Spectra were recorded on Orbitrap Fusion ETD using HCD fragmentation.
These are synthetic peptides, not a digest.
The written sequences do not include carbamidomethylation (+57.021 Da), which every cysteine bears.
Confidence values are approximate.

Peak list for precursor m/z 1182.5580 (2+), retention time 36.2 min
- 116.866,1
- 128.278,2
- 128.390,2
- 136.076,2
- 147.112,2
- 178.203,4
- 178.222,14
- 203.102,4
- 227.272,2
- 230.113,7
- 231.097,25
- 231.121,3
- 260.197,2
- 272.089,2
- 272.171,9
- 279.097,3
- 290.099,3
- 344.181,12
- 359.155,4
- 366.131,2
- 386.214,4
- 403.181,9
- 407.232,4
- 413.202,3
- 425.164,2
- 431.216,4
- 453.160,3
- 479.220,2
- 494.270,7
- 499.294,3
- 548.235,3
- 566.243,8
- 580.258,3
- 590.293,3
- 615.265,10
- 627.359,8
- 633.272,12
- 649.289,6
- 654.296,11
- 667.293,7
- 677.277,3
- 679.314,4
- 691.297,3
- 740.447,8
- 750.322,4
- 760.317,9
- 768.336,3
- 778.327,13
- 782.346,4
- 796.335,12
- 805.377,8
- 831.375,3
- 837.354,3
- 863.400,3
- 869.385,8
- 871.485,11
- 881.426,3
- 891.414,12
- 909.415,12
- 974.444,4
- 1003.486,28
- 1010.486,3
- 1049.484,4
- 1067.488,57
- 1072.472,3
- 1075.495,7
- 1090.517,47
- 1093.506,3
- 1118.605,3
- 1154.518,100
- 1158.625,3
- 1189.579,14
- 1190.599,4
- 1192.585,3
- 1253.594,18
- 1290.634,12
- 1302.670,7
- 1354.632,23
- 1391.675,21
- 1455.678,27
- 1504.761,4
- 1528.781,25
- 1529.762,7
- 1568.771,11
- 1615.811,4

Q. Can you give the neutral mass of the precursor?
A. 2363.101 Da, obtained as 2 × (m/z − 1.00728).

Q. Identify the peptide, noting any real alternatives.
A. TELSSDYLTTVSPTSQCSM(+15.99)LK (very likely)

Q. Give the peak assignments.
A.
1154.518  y10
1067.488  y9
1090.517  y10-64
1003.486  y9-64
1455.678  y13
231.097  b2
1354.632  y12
1391.675  y13-64
1253.594  y11
1189.579  y11-64
778.327  b7-18
1290.634  y12-64
344.181  b3
909.415  b8
796.335  b7
891.414  b8-18
633.272  b6
654.296  y5
1568.771  y14
615.265  b6-18
403.181  internal LSSD
805.377  y7-64
869.385  y7
494.270  y4
782.346  y6
1049.484  y9-18
407.232  y3
1504.761  y14-64
203.102  a2
1190.599  y11-64 isotope
431.216  b4
290.099  internal SSD
413.202  b4-18
768.336  a7
590.293  y5-64
1093.506  b10-18
881.426  a8
279.097  internal DY
1192.585  b11-18
453.160  internal SSDY
366.131  internal SDY
272.089  internal SSD-18
479.220  internal SDYL
260.197  y2
136.076  immonium Y
147.112  y1